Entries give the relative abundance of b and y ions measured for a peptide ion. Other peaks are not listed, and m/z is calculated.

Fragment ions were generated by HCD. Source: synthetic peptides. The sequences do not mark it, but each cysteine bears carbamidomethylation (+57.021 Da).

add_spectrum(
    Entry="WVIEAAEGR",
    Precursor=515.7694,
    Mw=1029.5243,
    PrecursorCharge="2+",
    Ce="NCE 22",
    peaks=[(175.119, 1, "y1"), (232.140, 6, "y2"), (286.155, 86, "b2"), (316.654, 1, "y6^2"), (361.183, 6, "y3"), (373.196, 10, "y7^2"), (399.239, 12, "b3"), (422.730, 1, "y8^2"), (432.220, 15, "y4"), (503.257, 23, "y5"), (528.282, 6, "b4"), (599.319, 3, "b5"), (632.300, 35, "y6"), (670.356, 1, "b6"), (745.384, 100, "y7"), (799.398, 1, "b7"), (844.452, 8, "y8")]
)

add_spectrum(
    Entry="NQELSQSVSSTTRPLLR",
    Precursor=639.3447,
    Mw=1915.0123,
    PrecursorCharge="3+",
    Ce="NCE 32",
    peaks=[(175.119, 9, "y1"), (243.109, 28, "b2"), (288.203, 1, "y2"), (372.151, 19, "b3"), (428.772, 1, "y7^2"), (472.288, 3, "y8^2"), (485.235, 3, "b4"), (498.340, 5, "y4"), (515.804, 9, "y9^2"), (565.338, 9, "y10^2"), (572.267, 1, "b5"), (608.854, 29, "y11^2"), (672.883, 26, "y12^2"), (716.399, 100, "y13^2"), (758.374, 1, "b14^2"), (772.941, 75, "y14^2"), (837.463, 88, "y15^2"), (1030.600, 1, "y9")]
)

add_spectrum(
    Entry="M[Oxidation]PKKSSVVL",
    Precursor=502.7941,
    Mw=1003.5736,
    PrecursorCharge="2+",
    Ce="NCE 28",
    peaks=[(132.102, 9, "y1"), (231.170, 29, "y2"), (245.095, 5, "b2"), (338.178, 1, "b6^2"), (373.190, 2, "b3"), (380.750, 2, "y7^2"), (387.713, 22, "b7^2"), (437.247, 100, "b8^2"), (588.317, 2, "b5"), (632.398, 4, "y6"), (675.349, 3, "b6"), (760.493, 5, "y7"), (774.418, 27, "b7"), (857.545, 3, "y8"), (873.486, 6, "b8")]
)

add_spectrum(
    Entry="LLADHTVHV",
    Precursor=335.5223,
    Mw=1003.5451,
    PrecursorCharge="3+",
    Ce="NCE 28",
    peaks=[(118.086, 14, "y1"), (227.175, 8, "b2"), (255.145, 75, "y2"), (275.653, 1, "b5^2"), (296.664, 64, "y5^2"), (354.177, 41, "y6^2"), (354.214, 10, "y3"), (389.696, 100, "y7^2"), (446.238, 48, "y8^2"), (455.261, 32, "y4"), (550.298, 1, "b5"), (592.320, 24, "y5"), (651.346, 1, "b6"), (707.347, 23, "y6"), (750.414, 1, "b7"), (778.384, 19, "y7")]
)

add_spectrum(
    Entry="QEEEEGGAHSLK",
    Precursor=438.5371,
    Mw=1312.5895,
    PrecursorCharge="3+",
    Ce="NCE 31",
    peaks=[(147.113, 54, "y1"), (242.648, 10, "y4^2"), (258.108, 23, "b2"), (260.197, 13, "y2"), (278.166, 7, "y5^2"), (306.677, 16, "y6^2"), (335.188, 58, "y7^2"), (347.229, 38, "y3"), (399.709, 48, "y8^2"), (464.230, 23, "y9^2"), (484.288, 36, "y4"), (528.751, 34, "y10^2"), (555.325, 11, "y5"), (593.273, 16, "y11^2"), (612.346, 49, "y6"), (669.368, 100, "y7"), (798.410, 67, "y8"), (927.453, 33, "y9"), (1056.496, 8, "y10")]
)

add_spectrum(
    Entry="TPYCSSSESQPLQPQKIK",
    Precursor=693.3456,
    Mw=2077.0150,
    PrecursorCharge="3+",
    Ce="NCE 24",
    peaks=[(147.113, 37, "y1"), (199.108, 18, "b2"), (476.303, 94, "y8^2"), (583.848, 22, "y10^2"), (613.403, 84, "y5"), (741.462, 19, "y6"), (778.918, 44, "y14^2"), (858.933, 57, "y15^2"), (912.340, 45, "b8"), (940.465, 69, "y16^2"), (951.599, 100, "y8"), (1127.431, 48, "b10")]
)

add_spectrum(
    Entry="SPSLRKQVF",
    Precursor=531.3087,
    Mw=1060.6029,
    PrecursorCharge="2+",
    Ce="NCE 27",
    peaks=[(166.086, 7, "y1"), (185.092, 12, "b2"), (265.155, 10, "y2"), (272.124, 3, "b3"), (339.208, 1, "y5^2"), (385.208, 1, "b4"), (393.213, 1, "y3"), (399.235, 24, "b7^2"), (439.266, 16, "y7^2"), (448.769, 100, "b8^2"), (487.793, 33, "y8^2"), (521.308, 3, "y4"), (541.309, 5, "b5"), (669.404, 14, "b6"), (677.409, 6, "y5"), (790.493, 5, "y6"), (797.463, 14, "b7"), (877.525, 24, "y7"), (896.531, 3, "b8"), (974.578, 1, "y8")]
)

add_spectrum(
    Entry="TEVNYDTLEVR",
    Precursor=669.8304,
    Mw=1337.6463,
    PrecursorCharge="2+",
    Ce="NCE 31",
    peaks=[(175.119, 9, "y1"), (231.098, 100, "b2"), (274.187, 16, "y2"), (330.166, 11, "b3"), (403.230, 7, "y3"), (444.209, 5, "b4"), (505.251, 1, "y8^2"), (516.314, 8, "y4"), (554.785, 1, "y9^2"), (607.272, 3, "b5"), (617.362, 33, "y5"), (722.299, 1, "b6"), (732.389, 46, "y6"), (895.452, 47, "y7"), (1009.495, 81, "y8"), (1108.563, 56, "y9"), (1237.606, 2, "y10")]
)

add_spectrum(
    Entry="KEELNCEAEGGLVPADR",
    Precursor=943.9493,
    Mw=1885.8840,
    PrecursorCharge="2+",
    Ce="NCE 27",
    peaks=[(175.119, 19, "y1"), (258.145, 4, "b2"), (290.146, 2, "y2"), (361.183, 2, "y3"), (387.187, 6, "b3"), (458.236, 100, "y4"), (500.271, 8, "b4"), (557.304, 14, "y5"), (614.314, 3, "b5"), (670.388, 3, "y6"), (727.410, 7, "y7"), (774.345, 3, "b6"), (784.431, 26, "y8"), (815.380, 1, "y15^2"), (903.388, 7, "b7"), (913.474, 13, "y9"), (974.425, 6, "b8"), (984.511, 17, "y10"), (1103.467, 12, "b9"), (1113.553, 11, "y11"), (1160.489, 2, "b10"), (1217.510, 1, "b11"), (1273.584, 12, "y12"), (1330.594, 5, "b12"), (1387.627, 10, "y13"), (1429.663, 14, "b13"), (1500.711, 3, "y14")]
)

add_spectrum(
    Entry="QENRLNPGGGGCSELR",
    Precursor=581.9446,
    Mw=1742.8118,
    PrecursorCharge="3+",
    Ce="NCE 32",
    peaks=[(175.119, 20, "y1"), (258.108, 4, "b2"), (288.203, 20, "y2"), (332.658, 4, "y5^2"), (361.169, 5, "y6^2"), (378.193, 10, "b6^2"), (455.230, 7, "b8^2"), (495.227, 100, "y10^2"), (504.278, 20, "y4"), (528.253, 8, "b4"), (552.249, 5, "y11^2"), (641.337, 19, "b5"), (664.294, 16, "b13^2"), (664.308, 16, "y5"), (721.330, 20, "y6"), (743.863, 24, "y14^2"), (755.379, 50, "b6"), (778.351, 24, "y7"), (808.384, 12, "y15^2"), (835.373, 58, "y8"), (892.394, 60, "y9"), (989.447, 34, "y10")]
)